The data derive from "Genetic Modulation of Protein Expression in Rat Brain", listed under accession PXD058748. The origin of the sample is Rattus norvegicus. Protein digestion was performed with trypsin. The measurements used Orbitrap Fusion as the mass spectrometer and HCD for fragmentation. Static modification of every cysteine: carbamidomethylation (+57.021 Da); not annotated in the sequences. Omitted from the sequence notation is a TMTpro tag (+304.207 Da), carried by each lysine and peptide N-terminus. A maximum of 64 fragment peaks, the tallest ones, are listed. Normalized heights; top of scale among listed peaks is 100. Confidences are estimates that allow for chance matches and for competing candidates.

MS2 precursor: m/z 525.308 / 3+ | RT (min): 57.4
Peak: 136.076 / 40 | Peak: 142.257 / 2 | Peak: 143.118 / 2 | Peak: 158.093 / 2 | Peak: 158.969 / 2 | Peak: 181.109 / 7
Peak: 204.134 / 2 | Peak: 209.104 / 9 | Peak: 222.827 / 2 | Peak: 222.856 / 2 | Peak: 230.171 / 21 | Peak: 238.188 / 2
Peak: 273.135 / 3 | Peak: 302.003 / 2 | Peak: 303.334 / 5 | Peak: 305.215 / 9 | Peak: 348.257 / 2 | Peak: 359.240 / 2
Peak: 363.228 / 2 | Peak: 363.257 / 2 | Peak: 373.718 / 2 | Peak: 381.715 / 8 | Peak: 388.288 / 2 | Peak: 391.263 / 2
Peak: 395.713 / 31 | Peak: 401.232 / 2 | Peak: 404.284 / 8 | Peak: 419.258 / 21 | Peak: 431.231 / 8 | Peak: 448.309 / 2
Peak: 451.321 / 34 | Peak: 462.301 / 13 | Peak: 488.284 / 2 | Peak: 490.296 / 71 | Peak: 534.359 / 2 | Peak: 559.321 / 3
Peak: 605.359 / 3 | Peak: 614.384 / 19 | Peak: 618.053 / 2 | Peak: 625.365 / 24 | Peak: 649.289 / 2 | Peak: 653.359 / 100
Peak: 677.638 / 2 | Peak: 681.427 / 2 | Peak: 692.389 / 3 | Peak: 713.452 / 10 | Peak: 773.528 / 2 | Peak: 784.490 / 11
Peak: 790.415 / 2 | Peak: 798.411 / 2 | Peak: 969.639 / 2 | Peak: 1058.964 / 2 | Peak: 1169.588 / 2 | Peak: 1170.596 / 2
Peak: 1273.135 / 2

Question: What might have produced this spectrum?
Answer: NAYHAVYK - 99%

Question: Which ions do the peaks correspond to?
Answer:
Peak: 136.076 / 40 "immonium Y" | Peak: 142.257 / 2 "unassigned" | Peak: 143.118 / 2 "unassigned" | Peak: 158.093 / 2 "unassigned" | Peak: 158.969 / 2 "unassigned" | Peak: 181.109 / 7 "internal HA-CO"
Peak: 204.134 / 2 "unassigned" | Peak: 209.104 / 9 "internal HA" | Peak: 222.827 / 2 "unassigned" | Peak: 222.856 / 2 "unassigned" | Peak: 230.171 / 21 "unassigned" | Peak: 238.188 / 2 "unassigned"
Peak: 273.135 / 3 "unassigned" | Peak: 302.003 / 2 "unassigned" | Peak: 303.334 / 5 "unassigned" | Peak: 305.215 / 9 "cleaved tag" | Peak: 348.257 / 2 "unassigned" | Peak: 359.240 / 2 "unassigned"
Peak: 363.228 / 2 "unassigned" | Peak: 363.257 / 2 "unassigned" | Peak: 373.718 / 2 "unassigned" | Peak: 381.715 / 8 "unassigned" | Peak: 388.288 / 2 "unassigned" | Peak: 391.263 / 2 "a1"
Peak: 395.713 / 31 "b4++" | Peak: 401.232 / 2 "unassigned" | Peak: 404.284 / 8 "unassigned" | Peak: 419.258 / 21 "b1" | Peak: 431.231 / 8 "b5++" | Peak: 448.309 / 2 "unassigned"
Peak: 451.321 / 34 "y1" | Peak: 462.301 / 13 "a2" | Peak: 488.284 / 2 "unassigned" | Peak: 490.296 / 71 "b2" | Peak: 534.359 / 2 "unassigned" | Peak: 559.321 / 3 "unassigned"
Peak: 605.359 / 3 "unassigned" | Peak: 614.384 / 19 "y2" | Peak: 618.053 / 2 "unassigned" | Peak: 625.365 / 24 "a3" | Peak: 649.289 / 2 "unassigned" | Peak: 653.359 / 100 "b3"
Peak: 677.638 / 2 "unassigned" | Peak: 681.427 / 2 "unassigned" | Peak: 692.389 / 3 "unassigned" | Peak: 713.452 / 10 "y3" | Peak: 773.528 / 2 "unassigned" | Peak: 784.490 / 11 "y4"
Peak: 790.415 / 2 "b4" | Peak: 798.411 / 2 "unassigned" | Peak: 969.639 / 2 "unassigned" | Peak: 1058.964 / 2 "unassigned" | Peak: 1169.588 / 2 "unassigned" | Peak: 1170.596 / 2 "unassigned"
Peak: 1273.135 / 2 "unassigned"

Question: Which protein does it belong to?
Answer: Nck-associated protein 1 (Nckap1, P55161), residues 1114 to 1121.

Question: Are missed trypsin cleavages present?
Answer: No, none.

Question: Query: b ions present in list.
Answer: b1, b2, b3, b4 and b5.